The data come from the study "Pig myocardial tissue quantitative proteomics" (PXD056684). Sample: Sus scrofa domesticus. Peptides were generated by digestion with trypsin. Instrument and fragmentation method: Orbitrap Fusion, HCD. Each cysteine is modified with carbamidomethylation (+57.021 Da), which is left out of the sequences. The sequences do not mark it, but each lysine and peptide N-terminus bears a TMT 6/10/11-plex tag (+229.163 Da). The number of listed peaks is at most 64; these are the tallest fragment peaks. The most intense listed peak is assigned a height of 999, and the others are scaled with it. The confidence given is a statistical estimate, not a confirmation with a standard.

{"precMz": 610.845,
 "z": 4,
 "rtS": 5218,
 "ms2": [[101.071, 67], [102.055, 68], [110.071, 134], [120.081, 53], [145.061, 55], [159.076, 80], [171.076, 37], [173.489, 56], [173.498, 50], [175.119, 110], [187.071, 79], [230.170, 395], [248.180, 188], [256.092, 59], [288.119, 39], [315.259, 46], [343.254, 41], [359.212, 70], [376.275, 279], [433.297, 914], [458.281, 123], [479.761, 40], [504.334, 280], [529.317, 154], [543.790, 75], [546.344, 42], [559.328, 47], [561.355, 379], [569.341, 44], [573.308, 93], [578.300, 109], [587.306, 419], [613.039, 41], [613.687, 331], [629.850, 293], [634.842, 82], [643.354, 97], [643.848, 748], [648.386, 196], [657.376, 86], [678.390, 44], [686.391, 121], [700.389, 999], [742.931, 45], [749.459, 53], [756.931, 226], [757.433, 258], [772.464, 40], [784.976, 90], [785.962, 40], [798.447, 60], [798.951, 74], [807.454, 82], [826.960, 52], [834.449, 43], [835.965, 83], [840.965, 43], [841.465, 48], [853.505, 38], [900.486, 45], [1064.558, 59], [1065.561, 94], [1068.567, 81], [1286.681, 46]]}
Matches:
- ISEVEDRLVEITDAHQK (prob. 90%)
Chemical formula: C100[13C]8H180N26[15N]2O35; Calculated monoisotopic mass: 2439.3375 Da; Matched intensity: 34%; Protein match: L1 transposable element RRM domain-containing protein (A0A8D1DLY4); Measured neutral mass: 2439.351 Da
Peak labels: y1 (376.275) | y2 (504.334) | b1 (343.254) | b3 (559.328) | b10^2 (700.389) | b11^2 (756.931) | b12^2 (807.454) | b14^2 (900.486) | b12-18^2 (798.447) | b12-17^2 (798.951) | a1 (315.259) | internal TDA (288.119) | imm Q (101.071) | imm E (102.055) | imm H (110.071) | whole tag (230.170) | b11^2 M+1 (757.433)